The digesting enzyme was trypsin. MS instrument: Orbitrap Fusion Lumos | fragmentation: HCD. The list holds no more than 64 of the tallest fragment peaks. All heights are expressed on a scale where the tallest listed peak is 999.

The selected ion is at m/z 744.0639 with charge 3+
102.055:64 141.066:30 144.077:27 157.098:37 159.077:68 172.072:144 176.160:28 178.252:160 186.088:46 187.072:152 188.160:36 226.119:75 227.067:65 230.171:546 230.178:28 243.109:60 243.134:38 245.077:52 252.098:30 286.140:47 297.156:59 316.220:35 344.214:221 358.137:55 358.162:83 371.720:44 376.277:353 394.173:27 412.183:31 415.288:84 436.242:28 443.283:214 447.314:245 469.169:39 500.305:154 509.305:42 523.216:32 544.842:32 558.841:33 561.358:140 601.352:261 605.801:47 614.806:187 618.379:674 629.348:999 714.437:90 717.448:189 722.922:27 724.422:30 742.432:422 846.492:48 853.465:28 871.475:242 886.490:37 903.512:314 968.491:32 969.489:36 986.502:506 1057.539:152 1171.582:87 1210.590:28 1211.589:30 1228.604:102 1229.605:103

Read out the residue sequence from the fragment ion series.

Charge 3+ and m/z 744.0639 put the neutral mass of the precursor at 2229.170 Da.

y ladder, read from the C-terminal end, beginning with water plus a proton (19.018):
y1 376.277: +357.259 = K(+229.16)
y2 447.314: +71.037 = A
y3 561.358: +114.044 = N
y4 618.379: +57.021 = G
y5 717.448: +99.069 = V
y6 846.492: +129.044 = E
y7 903.512: +57.020 = G
From: last y ion; to: whole peptide (MH+); difference: 1326.67 = a stretch of undetermined residues

b fragments, read from the N-terminus, starting with one proton (1.007):
b1 344.214: +343.207 = N with the terminal +229.16
b2 443.283: +99.069 = V
b3 500.305: +57.022 = G
b4 629.348: +129.043 = E
b5 742.432: +113.084 = L/I
b6 871.475: +129.043 = E
b7 986.502: +115.027 = D
b8 1057.539: +71.037 = A
b9 1171.582: +114.043 = N
b10 1228.604: +57.022 = G

Across the two ladders, b 1228.604 to the complement of y 903.512: 99.07 = V

[TMT6plex]-NVGEIEDANGVGEVGNAK[TMT6plex], calculated mass 2229.164 Da, is the peptide that was matched. The steps do not tell L from I, so the letters chosen there are not shown by the ladders.

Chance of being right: 99%
Annotation:
| m/z | ion |
|---|---|
| 102.055 | imm E |
| 144.077 | int NG-CO |
| 157.098 | int VG |
| 159.077 | int GE-CO |
| 172.072 | int NG |
| 186.088 | int AN |
| 187.072 | int GE |
| 227.067 | int ED-H2O |
| 230.171 | whole tag |
| 243.109 | int ANG |
| 243.134 | int EI |
| 245.077 | int ED |
| 286.140 | int VGE |
| 316.220 | a(1) |
| 344.214 | b(1) |
| 358.137 | int DANG |
| 358.162 | int IED |
| 376.277 | y(1) |
| 415.288 | a(2) |
| 443.283 | b(2) |
| 447.314 | y(2) |
| 500.305 | b(3) |
| 561.358 | y(3) |
| 601.352 | y(4)-NH3 |
| 618.379 | y(4) |
| 629.348 | b(4) |
| 714.437 | a(5) |
| 717.448 | y(5) |
| 724.422 | b(5)-H2O |
| 742.432 | b(5) |
| 846.492 | y(6) |
| 853.465 | b(6)-H2O |
| 871.475 | b(6) |
| 886.490 | y(7)-NH3 |
| 903.512 | y(7) |
| 968.491 | b(7)-H2O |
| 969.489 | b(7)-H2O M+1 |
| 986.502 | b(7) |
| 1057.539 | b(8) |
| 1171.582 | b(9) |
| 1210.590 | b(10)-H2O |
| 1211.589 | b(10)-NH3 |
| 1228.604 | b(10) |
| 1229.605 | b(10) M+1 |